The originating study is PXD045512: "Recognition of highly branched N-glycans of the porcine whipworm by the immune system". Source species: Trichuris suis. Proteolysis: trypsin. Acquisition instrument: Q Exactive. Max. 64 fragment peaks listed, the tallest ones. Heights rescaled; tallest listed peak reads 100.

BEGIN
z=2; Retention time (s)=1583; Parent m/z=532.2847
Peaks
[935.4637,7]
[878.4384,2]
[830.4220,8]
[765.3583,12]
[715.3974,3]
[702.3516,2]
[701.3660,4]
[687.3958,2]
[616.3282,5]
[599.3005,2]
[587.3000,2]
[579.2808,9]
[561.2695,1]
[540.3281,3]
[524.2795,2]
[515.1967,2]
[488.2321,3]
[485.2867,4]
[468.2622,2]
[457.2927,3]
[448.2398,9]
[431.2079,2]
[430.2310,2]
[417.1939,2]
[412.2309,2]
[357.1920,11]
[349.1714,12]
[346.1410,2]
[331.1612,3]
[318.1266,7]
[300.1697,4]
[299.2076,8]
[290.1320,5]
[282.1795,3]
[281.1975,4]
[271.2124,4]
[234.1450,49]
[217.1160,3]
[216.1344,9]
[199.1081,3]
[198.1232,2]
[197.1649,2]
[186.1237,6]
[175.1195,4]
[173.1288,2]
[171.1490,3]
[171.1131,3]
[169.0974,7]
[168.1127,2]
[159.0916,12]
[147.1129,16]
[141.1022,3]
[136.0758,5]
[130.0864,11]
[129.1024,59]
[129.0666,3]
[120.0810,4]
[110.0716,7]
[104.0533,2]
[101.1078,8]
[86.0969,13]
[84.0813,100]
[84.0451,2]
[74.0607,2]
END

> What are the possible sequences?
KGIWMVDSK
Assignment confidence: 0.99
Competing matches: none close

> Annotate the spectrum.
K-NH3 immonium: 84.0813
y1-H2O: 129.1024
y2: 234.1450
y1: 147.1129
L/I immonium: 86.0969
y3: 349.1714
W immonium: 159.0916
y6: 765.3583
y1-NH3: 130.0864
GIW internal: 357.1920
y4: 448.2398
y2-H2O: 216.1344
y5: 579.2808
a1: 101.1078
b7: 830.4220
b3: 299.2076
y8: 935.4637
WM internal: 318.1266
b2-NH3: 169.0974
b2: 186.1237
b5: 616.3282
WM-CO internal: 290.1320
b3-H2O: 281.1975
b4: 485.2867
a3: 271.2124
IW internal: 300.1697
b3-NH3: 282.1795
GI internal: 171.1131
a4: 457.2927
b6: 715.3974
GIWM internal: 488.2321
y3-H2O: 331.1612
y2-NH3: 217.1160
MVD internal: 346.1410
y7: 878.4384
IWM internal: 431.2079
b4-NH3: 468.2622
a6: 687.3958
b5-NH3: 599.3005
M immonium: 104.0533
WMV internal: 417.1939
y4-H2O: 430.2310
b2-H2O: 168.1127
y5-H2O: 561.2695

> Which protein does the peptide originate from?
Malic enzyme (M514_03287, A0A085NL52), residues 358 to 366; the same sequence is also encoded elsewhere (other genes: 1).

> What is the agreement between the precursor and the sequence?
The theoretical value, m/z 532.2839, yields a relative error of +1.5 ppm.

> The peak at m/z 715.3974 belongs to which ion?
Identity of m/z 715.3974: b6 - the first 6 residues (KGIWMV), charge 1+.

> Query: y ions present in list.
y1, y2, y3, y4, y5, y6, y7 and y8.